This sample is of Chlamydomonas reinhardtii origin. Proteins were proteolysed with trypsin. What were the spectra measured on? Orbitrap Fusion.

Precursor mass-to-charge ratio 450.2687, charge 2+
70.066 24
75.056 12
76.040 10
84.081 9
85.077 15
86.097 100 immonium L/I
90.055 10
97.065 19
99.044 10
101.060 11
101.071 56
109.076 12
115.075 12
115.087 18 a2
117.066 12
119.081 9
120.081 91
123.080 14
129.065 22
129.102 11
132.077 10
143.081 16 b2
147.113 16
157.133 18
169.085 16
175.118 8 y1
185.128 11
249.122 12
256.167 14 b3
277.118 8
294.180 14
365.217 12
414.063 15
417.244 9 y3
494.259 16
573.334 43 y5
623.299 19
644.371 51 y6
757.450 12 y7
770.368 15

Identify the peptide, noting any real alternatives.
* AALAGVLER (99%)

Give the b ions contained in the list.
b2 and b3.